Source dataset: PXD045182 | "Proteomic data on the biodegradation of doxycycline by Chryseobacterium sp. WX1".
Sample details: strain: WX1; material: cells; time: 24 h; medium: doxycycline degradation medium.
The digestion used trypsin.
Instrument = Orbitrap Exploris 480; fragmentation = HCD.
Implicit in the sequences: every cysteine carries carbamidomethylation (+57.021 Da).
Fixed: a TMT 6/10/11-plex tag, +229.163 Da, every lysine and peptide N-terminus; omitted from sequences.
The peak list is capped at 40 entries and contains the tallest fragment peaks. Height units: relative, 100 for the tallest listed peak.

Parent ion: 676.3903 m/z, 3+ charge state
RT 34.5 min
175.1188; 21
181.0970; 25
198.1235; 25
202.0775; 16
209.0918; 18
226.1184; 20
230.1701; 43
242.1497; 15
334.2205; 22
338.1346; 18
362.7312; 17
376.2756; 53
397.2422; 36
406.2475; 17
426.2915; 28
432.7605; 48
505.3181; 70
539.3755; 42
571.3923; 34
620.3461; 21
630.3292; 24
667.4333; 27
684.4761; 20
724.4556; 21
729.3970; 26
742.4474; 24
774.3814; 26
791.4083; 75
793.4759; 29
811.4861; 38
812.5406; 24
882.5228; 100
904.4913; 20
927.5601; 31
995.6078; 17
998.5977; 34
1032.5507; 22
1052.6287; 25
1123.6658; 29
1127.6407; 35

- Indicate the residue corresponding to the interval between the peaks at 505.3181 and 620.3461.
  The gap equals 115.0280 and corresponds to aspartate (D), which has a residue mass of 115.0269.

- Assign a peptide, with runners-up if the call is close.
  PVIQGSALGALNGDEK (confidence 0.99)

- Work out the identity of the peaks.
  intact tag at 230.1701; int(IQ) at 242.1497; y1 at 376.2756; b2 at 426.2915; y2 at 505.3181; b3 at 539.3755; y3 at 620.3461; b4 at 667.4333; b5 at 724.4556; y5-17 at 774.3814; y5 at 791.4083; b6-18 at 793.4759; b6 at 811.4861; b7 at 882.5228; y6 at 904.4913; b8 at 995.6078; y8 at 1032.5507; b9 at 1052.6287; b10 at 1123.6658

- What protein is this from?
  Elongation factor Tu (tuf, A0A0N0ZV85, Chryseobacterium indologenes), residues 169 to 184.

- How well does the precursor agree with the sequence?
  The expected m/z is 676.3894, making the error +1.3 ppm.

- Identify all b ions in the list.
  b2, b3, b4, b5, b6, b7, b8, b9 and b10.

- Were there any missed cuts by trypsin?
  No, none.